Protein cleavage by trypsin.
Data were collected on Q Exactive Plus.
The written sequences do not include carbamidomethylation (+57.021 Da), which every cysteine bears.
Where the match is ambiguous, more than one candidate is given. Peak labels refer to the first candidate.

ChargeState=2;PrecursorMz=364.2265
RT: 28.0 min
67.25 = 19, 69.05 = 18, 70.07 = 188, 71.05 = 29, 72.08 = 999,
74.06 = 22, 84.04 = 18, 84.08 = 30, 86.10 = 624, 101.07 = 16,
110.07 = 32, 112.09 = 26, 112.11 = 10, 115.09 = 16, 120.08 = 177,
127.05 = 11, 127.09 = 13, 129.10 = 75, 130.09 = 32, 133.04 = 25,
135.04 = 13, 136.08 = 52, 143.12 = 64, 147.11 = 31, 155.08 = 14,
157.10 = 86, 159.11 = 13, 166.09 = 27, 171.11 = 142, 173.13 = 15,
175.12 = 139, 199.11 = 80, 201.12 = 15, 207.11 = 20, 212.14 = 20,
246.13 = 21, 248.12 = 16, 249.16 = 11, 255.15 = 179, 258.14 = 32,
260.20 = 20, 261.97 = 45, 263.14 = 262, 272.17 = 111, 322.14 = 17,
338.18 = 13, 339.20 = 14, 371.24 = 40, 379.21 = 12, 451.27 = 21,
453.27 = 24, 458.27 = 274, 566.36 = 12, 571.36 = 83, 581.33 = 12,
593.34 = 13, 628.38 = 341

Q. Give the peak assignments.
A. 175.12 [y1 +R] | 272.17 [y2 +P] | 371.24 [y3 +V] | 458.27 [y4 +S] | 571.36 [y5 +L] | 628.38 [y6 +G] | 157.10 [b2 +VG] | 255.15 [y2-NH3] | 339.20 [b4-H2O] | 129.10 [a2] | 143.12 [int. GL-CO] | 171.11 [int. GL] | 173.13 [int. LS-CO] | 201.12 [int. LS] | 258.14 [int. GLS] | 70.07 [imm P] | 72.08 [imm V] | 86.10 [imm L/I] | 112.09 [imm R-NH3]

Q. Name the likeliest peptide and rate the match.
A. VGLSVPR, 0.99